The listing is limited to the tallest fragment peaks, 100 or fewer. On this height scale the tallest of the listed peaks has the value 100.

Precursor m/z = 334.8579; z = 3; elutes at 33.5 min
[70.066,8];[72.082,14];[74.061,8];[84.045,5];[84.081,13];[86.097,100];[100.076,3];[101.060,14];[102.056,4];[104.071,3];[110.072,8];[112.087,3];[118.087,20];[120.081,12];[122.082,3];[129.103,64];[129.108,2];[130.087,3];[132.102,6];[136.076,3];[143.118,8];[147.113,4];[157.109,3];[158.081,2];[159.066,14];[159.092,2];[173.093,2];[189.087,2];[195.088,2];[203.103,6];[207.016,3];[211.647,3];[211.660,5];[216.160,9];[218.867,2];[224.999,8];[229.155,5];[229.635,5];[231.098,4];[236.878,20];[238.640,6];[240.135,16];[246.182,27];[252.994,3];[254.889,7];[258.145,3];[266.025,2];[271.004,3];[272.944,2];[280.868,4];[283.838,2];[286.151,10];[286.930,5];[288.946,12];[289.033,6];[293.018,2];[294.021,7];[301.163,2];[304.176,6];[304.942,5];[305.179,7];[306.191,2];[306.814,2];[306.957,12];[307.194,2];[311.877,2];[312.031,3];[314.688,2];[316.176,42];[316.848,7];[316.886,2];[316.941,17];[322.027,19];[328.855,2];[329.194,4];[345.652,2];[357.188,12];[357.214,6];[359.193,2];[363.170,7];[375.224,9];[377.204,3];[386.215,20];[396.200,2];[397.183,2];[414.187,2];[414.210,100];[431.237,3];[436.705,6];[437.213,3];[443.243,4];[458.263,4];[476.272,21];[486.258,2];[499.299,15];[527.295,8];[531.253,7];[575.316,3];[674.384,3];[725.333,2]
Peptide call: REAGITEKV
Certainty: confident, 99%
Elemental formula: C42H75N13O15 | Precursor mass error: +1.3 ppm | Intensity explained: 51% | Cleavages seen: 7 of 8 | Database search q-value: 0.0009 | Protein: Triosephosphate isomerase (TPI1, P60174) | Protein positions: 135-143 | Taxon: Homo sapiens | Observed mass: 1001.552 Da | Order taken from the database: R1-E2
Explained peaks: 86.10 (Imm-L/I) | 414.21 (b4) | 246.18 (y2) | 476.27 (y4) | 118.09 (y1) | 386.22 (a4) | 240.14 (int EK-H2O) | 499.30 (a5) | 72.08 (Imm-V) | 84.08 (Imm-K-NH3) | 357.19 (b3) | 286.15 (b2) | 375.22 (y3) | 527.30 (b5) | 74.06 (Imm-T) | 238.64 (y4^2) | 357.21 (y3-H2O) | 203.10 (int TE-CO) | 229.16 (y2-NH3) | 84.05 (Imm-E-H2O) | 229.64 (y4-H2O^2) | 329.19 (a3) | 102.06 (Imm-E) | 458.26 (y4-H2O) | 231.10 (int TE) | 443.24 (b8^2) | 258.15 (int EK) | 100.08 (y1-H2O) | 112.09 (Imm-R-NH3) | 359.19 (int TEK) | 396.20 (b4-H2O) | 314.69 (y6-H2O^2) | 397.18 (b4-NH3) | 328.86 (prec-H2O^3)

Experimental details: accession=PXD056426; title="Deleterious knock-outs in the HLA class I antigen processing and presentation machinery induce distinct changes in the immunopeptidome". The origin of the sample is Homo sapiens. The sample: strain: HAP1; material: cultured cells; extract: HLA class I immunopeptides (W6/32 immunoprecipitation). Note that the peptides were measured with no protease digestion. Measured on Q Exactive HF (HCD).